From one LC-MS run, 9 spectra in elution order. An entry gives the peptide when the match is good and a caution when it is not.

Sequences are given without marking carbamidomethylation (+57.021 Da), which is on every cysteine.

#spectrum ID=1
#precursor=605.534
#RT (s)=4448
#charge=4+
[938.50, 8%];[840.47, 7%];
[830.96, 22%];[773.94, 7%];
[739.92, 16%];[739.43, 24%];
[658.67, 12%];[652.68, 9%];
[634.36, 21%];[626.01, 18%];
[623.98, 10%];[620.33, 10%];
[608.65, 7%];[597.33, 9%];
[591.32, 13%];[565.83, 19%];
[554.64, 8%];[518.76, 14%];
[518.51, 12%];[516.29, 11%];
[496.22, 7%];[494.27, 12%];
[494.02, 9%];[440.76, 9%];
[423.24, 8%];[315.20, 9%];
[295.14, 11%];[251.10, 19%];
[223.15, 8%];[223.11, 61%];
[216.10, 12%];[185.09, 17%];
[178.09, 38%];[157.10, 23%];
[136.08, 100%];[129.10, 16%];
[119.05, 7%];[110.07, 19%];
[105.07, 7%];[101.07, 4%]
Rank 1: YSPSQNS[Phospho]PIHHIPSRRS[Phospho]PAK
Match confidence: 0.50
Could also be: YSPSQNS[Phospho]PIHHIPS[Phospho]RRSPAK [0.20]; YSPS[Phospho]QNSPIHHIPSRRS[Phospho]PAK [0.10]; something else [0.20]
Neutral mass: 2418.107 Da
Peak assignments for the first candidate: imm. Q 101.07; imm. H 110.07; y_1-H2O 129.10; imm. Y 136.08; internal SP-CO 157.10; internal SP 185.09; internal SQ 216.10; a_2 223.11; b_2 251.10; y_3 315.20; y_8-H3PO4++ 440.76; y_10-H3PO4++ 565.83; y_11-H3PO4++ 634.36; y_13-H3PO4++ 739.43

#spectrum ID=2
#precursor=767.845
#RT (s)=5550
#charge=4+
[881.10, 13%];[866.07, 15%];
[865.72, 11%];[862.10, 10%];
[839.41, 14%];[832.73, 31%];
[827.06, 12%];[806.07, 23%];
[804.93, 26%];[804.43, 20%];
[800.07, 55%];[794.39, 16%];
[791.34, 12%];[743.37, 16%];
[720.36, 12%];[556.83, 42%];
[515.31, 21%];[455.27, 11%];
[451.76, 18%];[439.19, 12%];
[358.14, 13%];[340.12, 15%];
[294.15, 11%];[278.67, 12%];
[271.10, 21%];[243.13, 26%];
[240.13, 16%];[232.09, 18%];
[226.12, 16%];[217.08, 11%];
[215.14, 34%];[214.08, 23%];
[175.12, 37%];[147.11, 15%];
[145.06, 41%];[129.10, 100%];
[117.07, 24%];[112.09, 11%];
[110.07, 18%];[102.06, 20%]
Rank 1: SGSGSVGNGSSRYS[Phospho]PSQNS[Phospho]PIHHIPSRR
Match confidence: 0.40
Could also be: SGSGSVGNGSSRYS[Phospho]PS[Phospho]QNSPIHHIPSRR [0.10]; SGSGSVGNGSS[Phospho]RYSPSQNS[Phospho]PIHHIPSRR [0.10]; SGSGSVGNGS[Phospho]SRYSPSQNS[Phospho]PIHHIPSRR [0.10]; something else [0.30]
Neutral mass: 3067.351 Da
Peak assignments for the first candidate: imm. H 110.07; imm. R-NH3 112.09; a_2 117.07; b_2 145.06; y_1 175.12; b_3-H2O 214.08; b_3 232.09; b_4-H2O 271.10; b_5-H2O 358.14; y_7++ 451.76; y_4 515.31; y_9++ 556.83; y_14-H3PO4++ 804.43; y_14-H3PO4++ isotope 804.93

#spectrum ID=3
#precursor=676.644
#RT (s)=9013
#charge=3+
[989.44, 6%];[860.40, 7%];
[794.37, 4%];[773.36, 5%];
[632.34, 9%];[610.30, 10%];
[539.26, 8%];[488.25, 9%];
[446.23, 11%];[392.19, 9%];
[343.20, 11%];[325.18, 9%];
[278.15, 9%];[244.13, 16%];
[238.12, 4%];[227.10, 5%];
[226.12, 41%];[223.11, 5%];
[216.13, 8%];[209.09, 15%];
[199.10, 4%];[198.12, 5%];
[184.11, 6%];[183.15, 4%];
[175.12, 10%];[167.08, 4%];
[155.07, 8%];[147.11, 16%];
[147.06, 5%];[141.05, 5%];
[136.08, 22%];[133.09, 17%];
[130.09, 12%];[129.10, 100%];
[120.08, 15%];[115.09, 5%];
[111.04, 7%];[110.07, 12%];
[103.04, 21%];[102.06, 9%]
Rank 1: DKVSSKNS[Phospho]LESYAFNMK
Match confidence: 0.50
Could also be: DKVSS[Phospho]KNSLESYAFNMK [0.30]; DKVS[Phospho]SKNSLESYAFNMK [0.20]
Protein: Heat shock cognate 71 kDa protein (HSPA8, P11142)
Position in protein: 534-550
Species: Homo sapiens
Neutral mass: 2026.910 Da
Peak assignments for the first candidate: imm. E 102.06; imm. F 120.08; y_1-H2O 129.10; y_1-NH3 130.09; imm. Y 136.08; y_1 147.11; a_2 216.13; b_2-H2O 226.12; b_2-NH3 227.10; b_2 244.13; y_2 278.15; b_3-H2O 325.18; b_3 343.20; y_3 392.19; y_4 539.26; y_5 610.30; y_6 773.36; y_14-H3PO4++ 794.37; y_7 860.40; y_8 989.44

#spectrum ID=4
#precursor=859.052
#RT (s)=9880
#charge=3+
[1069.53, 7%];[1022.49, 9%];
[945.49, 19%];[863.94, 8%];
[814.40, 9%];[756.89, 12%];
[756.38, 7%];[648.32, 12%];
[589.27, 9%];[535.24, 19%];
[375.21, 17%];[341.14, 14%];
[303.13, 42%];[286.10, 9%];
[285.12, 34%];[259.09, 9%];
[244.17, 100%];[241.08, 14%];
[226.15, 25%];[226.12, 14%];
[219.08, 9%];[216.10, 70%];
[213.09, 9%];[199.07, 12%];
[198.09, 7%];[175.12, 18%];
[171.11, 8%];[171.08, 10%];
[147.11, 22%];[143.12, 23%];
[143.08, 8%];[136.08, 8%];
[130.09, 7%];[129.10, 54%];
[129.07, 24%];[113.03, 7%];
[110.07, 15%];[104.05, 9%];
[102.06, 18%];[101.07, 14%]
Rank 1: TNSMSSSGLGSPNRSS[Phospho]PSIICMPK
Match confidence: 0.45
Could also be: TNSMSSSGLGS[Phospho]PNRSSPSIICMPK [0.20]; TNSMSSSGLGSPNRS[Phospho]SPSIICMPK [0.10]; TNSMSS[Phospho]SGLGSPNRSSPSIICMPK [0.05]; something else [0.20]
Neutral mass: 2574.134 Da
Peak assignments for the first candidate: imm. M 104.05; y_1-H2O 129.10; y_1-NH3 130.09; internal GL-CO 143.12; y_1 147.11; internal GL 171.11; b_2-H2O 198.09; b_2-NH3 199.07; b_2 216.10; internal SM 219.08; y_2-H2O 226.15; y_2 244.17; b_3-H2O 285.12; b_3 303.13; y_3 375.21; y_4 535.24; y_5 648.32; y_8 945.49

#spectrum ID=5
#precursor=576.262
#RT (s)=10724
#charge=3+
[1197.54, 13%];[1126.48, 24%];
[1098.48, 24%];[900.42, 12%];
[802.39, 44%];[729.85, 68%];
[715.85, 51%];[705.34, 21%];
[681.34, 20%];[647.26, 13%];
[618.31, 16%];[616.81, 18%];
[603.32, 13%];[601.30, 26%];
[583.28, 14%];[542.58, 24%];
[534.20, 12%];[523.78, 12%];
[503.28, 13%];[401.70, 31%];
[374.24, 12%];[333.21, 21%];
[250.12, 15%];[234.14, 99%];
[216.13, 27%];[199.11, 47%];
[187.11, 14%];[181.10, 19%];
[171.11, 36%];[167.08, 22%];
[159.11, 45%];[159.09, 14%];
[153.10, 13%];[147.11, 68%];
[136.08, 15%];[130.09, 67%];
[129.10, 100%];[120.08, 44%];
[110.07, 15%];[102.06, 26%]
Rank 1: TPS[Phospho]EADRWLEEVSK
Match confidence: 0.95
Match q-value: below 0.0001
Protein: Protein numb homolog (NUMB, P49757)
Position in protein: 436-449
Species: Homo sapiens
Neutral mass: 1725.764 Da
Peak assignments: imm. E 102.06; y_1-H2O 129.10; y_1-NH3 130.09; y_1 147.11; imm. W 159.09; internal VS-CO 159.11; a_2 171.11; b_2-H2O 181.10; internal VS 187.11; b_2 199.11; y_2-H2O 216.13; y_2 234.14; y_3 333.21; y_8++ 523.78; y_13+++ 542.58; y_10++ 616.81; y_11++ 681.34; y_12-H3PO4++ 715.85

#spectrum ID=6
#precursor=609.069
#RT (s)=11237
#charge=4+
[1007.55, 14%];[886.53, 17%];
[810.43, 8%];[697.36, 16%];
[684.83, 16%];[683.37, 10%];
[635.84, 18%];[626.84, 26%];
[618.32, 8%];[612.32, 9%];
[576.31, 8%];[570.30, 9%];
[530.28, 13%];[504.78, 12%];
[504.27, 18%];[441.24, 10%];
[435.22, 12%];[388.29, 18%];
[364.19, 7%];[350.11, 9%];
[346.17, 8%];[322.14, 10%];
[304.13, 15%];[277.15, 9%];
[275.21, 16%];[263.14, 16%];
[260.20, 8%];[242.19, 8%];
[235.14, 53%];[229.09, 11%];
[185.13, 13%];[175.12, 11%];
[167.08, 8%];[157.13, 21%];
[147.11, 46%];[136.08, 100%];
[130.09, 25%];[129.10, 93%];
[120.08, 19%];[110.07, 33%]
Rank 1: YVASYLLAALGGNSS[Phospho]PSAKDIKK
Match confidence: 0.70
Could also be: YVASYLLAALGGNS[Phospho]SPSAKDIKK [0.20]
Protein: Large ribosomal subunit protein P2 (RPLP2, P05387)
Position in protein: 3-25
Species: Homo sapiens
Neutral mass: 2432.247 Da
Peak assignments for the first candidate: y_1-H2O 129.10; y_1-NH3 130.09; imm. Y 136.08; y_1 147.11; internal LA-CO 157.13; internal LA 185.13; internal GGN 229.09; a_2 235.14; internal IK 242.19; b_2 263.14; y_2 275.21; internal YL 277.15; internal ASY-H2O 304.13; internal ASY 322.14; internal SYL-H2O 346.17; internal SYL 364.19; y_3 388.29; internal ASYL 435.22; y_13-H3PO4++ 635.84; y_13++ 684.83; b_6 697.36; y_8 886.53

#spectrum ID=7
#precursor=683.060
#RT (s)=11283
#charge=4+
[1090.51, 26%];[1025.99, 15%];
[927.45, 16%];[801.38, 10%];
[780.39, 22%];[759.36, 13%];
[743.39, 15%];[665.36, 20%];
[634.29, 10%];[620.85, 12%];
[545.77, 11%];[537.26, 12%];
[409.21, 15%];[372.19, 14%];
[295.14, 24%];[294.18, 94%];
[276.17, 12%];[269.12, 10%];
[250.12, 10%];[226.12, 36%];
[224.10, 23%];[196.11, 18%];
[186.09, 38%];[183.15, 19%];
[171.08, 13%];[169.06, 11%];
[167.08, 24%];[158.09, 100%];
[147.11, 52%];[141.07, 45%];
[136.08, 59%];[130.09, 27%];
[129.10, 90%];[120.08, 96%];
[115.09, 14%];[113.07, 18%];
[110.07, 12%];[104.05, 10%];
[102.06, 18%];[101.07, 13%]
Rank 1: NATS[Phospho]PQVQRPSFMDYFDKQDFK
Match confidence: 0.80
Could also be: NAT[Phospho]SPQVQRPSFMDYFDKQDFK [0.15]
Protein: Serine/threonine-protein kinase 3 (STK3, Q13188)
Position in protein: 382-403
Species: Homo sapiens
Neutral mass: 2728.211 Da
Peak assignments for the first candidate: imm. Q 101.07; imm. M 104.05; imm. F 120.08; y_1-H2O 129.10; y_1-NH3 130.09; imm. Y 136.08; y_1 147.11; a_2 158.09; b_2-NH3 169.06; b_2 186.09; internal PQ 226.12; b_3-H2O 269.12; y_2-H2O 276.17; y_2 294.18; y_3 409.21; y_4 537.26; y_8++ 545.77; y_5 665.36; y_18+++ 759.36; y_6 780.39; y_7 927.45; y_16++ 1025.99; y_8 1090.51

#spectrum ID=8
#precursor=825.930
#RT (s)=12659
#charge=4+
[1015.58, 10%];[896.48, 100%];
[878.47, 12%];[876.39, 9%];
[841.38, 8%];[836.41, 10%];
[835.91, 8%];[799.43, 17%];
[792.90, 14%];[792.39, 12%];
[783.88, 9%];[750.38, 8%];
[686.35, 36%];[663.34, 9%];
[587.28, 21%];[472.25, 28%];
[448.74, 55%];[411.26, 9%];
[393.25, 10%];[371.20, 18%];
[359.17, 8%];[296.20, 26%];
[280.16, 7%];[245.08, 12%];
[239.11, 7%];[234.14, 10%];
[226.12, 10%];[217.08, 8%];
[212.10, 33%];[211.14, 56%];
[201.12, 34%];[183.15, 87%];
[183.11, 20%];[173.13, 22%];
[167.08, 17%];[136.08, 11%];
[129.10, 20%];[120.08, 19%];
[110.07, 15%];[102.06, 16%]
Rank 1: ISLPLPNFSS[Phospho]LNLRETNLDSLPLVDTHSK
Match confidence: 0.25
Could also be: ISLPLPNFS[Phospho]SLNLRETNLDSLPLVDTHSK [0.25]; ISLPLPNFSSLNLRETNLDS[Phospho]LPLVDTHSK [0.20]; ISLPLPNFSSLNLRET[Phospho]NLDSLPLVDTHSK [0.15]; something else [0.15]
Protein: Vimentin (VIM, P08670)
Position in protein: 411-439
Species: Homo sapiens
Neutral mass: 3299.691 Da
Peak assignments for the first candidate: imm. E 102.06; imm. H 110.07; imm. F 120.08; y_1-H2O 129.10; a_2 173.13; b_2-H2O 183.11; internal LP-CO 183.15; b_2 201.12; internal LP 211.14; internal PN 212.10; internal DT 217.08; y_2 234.14; internal TH 239.11; b_3-H2O 296.20; internal PNF 359.17; y_3 371.20; b_4-H2O 393.25; b_4 411.26; y_8++ 448.74; y_4 472.25; y_5 587.28; internal PLVDTH 663.34; y_6 686.35; y_7 799.43; y_8-H2O 878.47; y_8 896.48

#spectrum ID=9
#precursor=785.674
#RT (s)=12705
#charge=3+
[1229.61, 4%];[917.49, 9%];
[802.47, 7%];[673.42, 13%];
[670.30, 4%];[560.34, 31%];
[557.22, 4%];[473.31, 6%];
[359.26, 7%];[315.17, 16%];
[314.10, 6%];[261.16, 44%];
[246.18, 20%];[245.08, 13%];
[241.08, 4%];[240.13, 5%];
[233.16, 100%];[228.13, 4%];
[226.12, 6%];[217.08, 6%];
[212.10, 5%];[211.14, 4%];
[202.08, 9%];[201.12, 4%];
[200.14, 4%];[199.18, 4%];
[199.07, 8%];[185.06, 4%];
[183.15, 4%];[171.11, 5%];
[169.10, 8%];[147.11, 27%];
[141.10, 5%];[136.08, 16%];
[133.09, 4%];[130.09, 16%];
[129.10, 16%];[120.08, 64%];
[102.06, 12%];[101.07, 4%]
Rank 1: FIIGS[Phospho]VSEDNS[Phospho]EDEISNLVK
Match confidence: 0.50
Could also be: FIIGSVS[Phospho]EDNS[Phospho]EDEISNLVK [0.35]; FIIGS[Phospho]VS[Phospho]EDNSEDEISNLVK [0.15]
Protein: Acetyl-CoA carboxylase 1 (ACACA, Q13085)
Position in protein: 19-38
Species: Homo sapiens
Neutral mass: 2354.000 Da
Peak assignments for the first candidate: imm. E 102.06; imm. F 120.08; y_1-H2O 129.10; y_1-NH3 130.09; y_1 147.11; internal IG 171.11; internal SE-H2O 199.07; internal NL-CO 200.14; internal IS 201.12; internal SN 202.08; internal SE 217.08; internal NL 228.13; a_2 233.16; internal ED 245.08; y_2 246.18; b_2 261.16; internal ISN 315.17; y_3 359.26; y_4 473.31; y_5 560.34; y_6 673.42; y_7 802.47; y_8 917.49; y_11-H3PO4 1229.61

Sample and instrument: Taxonomy: Homo sapiens. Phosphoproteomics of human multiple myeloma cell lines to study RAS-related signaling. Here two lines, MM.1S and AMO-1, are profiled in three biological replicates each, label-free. Experimental condition: health: multiple myeloma; strain: AMO-1; extract: phosphopeptide enrichment (Fe3+-IMAC). The digest was prepared with trypsin. Instrument: Q Exactive Plus, HCD.